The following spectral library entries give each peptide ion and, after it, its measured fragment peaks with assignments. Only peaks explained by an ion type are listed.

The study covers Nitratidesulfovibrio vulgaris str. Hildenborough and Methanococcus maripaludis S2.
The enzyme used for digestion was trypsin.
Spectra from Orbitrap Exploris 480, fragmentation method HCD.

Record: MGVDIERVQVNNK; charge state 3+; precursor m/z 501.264
* (104.053, 78) = imm M
* (129.103, 43) = y(1)-H2O
* (130.087, 7) = y(1)-NH3
* (147.113, 12) = y(1)
* (157.097, 7) = int. GV
* (161.075, 6) = a(2)
* (189.070, 29) = b(2)
* (229.093, 2) = int. NN
* (244.130, 6) = y(2)-NH3
* (261.156, 13) = y(2)
* (272.125, 8) = int. GVD
* (288.139, 4) = b(3)
* (358.172, 5) = y(3)-NH3
* (375.200, 14) = y(3)
* (403.165, 3) = b(4)
* (429.254, 2) = y(7)²⁺
* (474.269, 8) = y(4)
* (485.265, 7) = y(8)-NH3²⁺
* (493.776, 8) = y(8)²⁺
* (495.592, 3) = precursor-NH3³⁺
* (541.804, 4) = y(9)-NH3²⁺
* (550.317, 24) = y(9)²⁺
* (585.301, 2) = y(5)-NH3
* (599.317, 10) = y(10)-NH3²⁺
* (607.830, 55) = y(10)²⁺
* (648.852, 3) = y(11)-NH3²⁺
* (657.365, 26) = y(11)²⁺
* (676.872, 2) = y(12)-H2O²⁺
* (677.365, 13) = y(12)-NH3²⁺
* (685.875, 100) = y(12)²⁺
* (701.402, 2) = y(6)
* (857.498, 4) = y(7)
* (986.538, 3) = y(8)
* (1197.631, 6) = y(10)-NH3
* (1214.655, 4) = y(10)
Confidence: probable, 90%

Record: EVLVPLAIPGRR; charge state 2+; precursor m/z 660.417
* (169.134, 3) = int. VP-CO
* (175.120, 14) = y(1)
* (185.166, 6) = int. VL-CO
* (197.129, 2) = int. VP
* (201.124, 16) = a(2)
* (211.109, 3) = b(2)-H2O
* (213.161, 3) = int. VL
* (229.119, 38) = b(2)
* (282.182, 5) = int. PLA
* (324.193, 12) = b(3)-H2O
* (342.204, 53) = b(3)
* (395.267, 4) = int. PLAI
* (413.280, 4) = a(4)
* (431.769, 5) = y(8)-NH3²⁺
* (440.282, 56) = y(8)²⁺
* (441.273, 7) = b(4)
* (468.273, 3) = y(4)-NH3
* (485.297, 15) = y(4)
* (489.817, 13) = y(9)²⁺
* (546.359, 10) = y(10)²⁺
* (595.893, 10) = y(11)²⁺
* (598.382, 5) = y(5)
* (651.411, 34) = b(6)
* (669.420, 5) = y(6)
* (862.531, 24) = y(8)-NH3
* (879.558, 100) = y(8)
* (978.630, 7) = y(9)
* (1145.713, 4) = b(11)
Confidence: secure, 99%